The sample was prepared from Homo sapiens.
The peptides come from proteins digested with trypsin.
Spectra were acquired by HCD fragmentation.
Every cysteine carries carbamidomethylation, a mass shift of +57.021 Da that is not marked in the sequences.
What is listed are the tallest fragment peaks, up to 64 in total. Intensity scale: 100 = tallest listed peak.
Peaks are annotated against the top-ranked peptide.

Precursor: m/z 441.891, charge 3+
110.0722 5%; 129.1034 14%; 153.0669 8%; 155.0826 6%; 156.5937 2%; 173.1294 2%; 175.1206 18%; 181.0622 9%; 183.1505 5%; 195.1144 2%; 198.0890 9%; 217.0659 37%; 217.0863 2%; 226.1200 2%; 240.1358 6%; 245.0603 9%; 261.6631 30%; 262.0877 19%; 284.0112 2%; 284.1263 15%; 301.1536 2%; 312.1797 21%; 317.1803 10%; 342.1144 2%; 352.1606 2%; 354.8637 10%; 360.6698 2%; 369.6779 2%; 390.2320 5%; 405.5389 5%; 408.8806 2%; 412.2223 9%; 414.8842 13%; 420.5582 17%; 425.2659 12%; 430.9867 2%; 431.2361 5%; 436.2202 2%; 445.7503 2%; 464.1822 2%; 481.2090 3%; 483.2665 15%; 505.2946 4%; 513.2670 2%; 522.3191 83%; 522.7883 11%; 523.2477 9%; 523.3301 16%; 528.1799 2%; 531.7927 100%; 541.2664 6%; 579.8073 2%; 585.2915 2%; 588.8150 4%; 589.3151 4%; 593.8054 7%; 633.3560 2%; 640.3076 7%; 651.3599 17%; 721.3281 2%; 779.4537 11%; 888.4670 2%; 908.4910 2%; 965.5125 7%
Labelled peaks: y1 +R at 175.1206; y2 +H at 312.1797; y2^2 at 156.5937; y3 +I at 425.2659; y4 +P at 522.3191; y4^2 at 261.6631; y5 +E at 651.3599; y6 +K at 779.4537; y6^2 at 390.2320; y8^2 +GE at 483.2665; y9^2 +P at 531.7927; y9^3 at 354.8637; y10^2 +N at 588.8150; b2 +M(ox)N at 262.0877; y4-NH3 at 505.2946; y5-H2O at 633.3560; y5-H2O^2 at 317.1803; y7-H2O^2 at 445.7503; y9-H2O^2 at 522.7883; y10-H2O^2 at 579.8073; b2-CH4SO at 198.0890; b2-NH3 at 245.0603; b3-NH3 at 342.1144; b5-CH4SO at 481.2090; b5-NH3 at 528.1799; p-CH4SO^3 at 420.5582; p-NH3^3 at 436.2202; internal PG at 155.0826; internal PGE at 284.1263; internal PGEK at 412.2223; internal PGEKE at 541.2664; H immonium at 110.0722; y10^2 M+1 at 589.3151
Leading candidate: M(ox)NPGEKEPIHR
ID confidence: confident, 99%
Chemical formula: C55H90N18O18S
Monoisotopic mass: 1322.6401 Da
Bond coverage: 9 of 10
Species: Homo sapiens
Observed mass: 1322.651 Da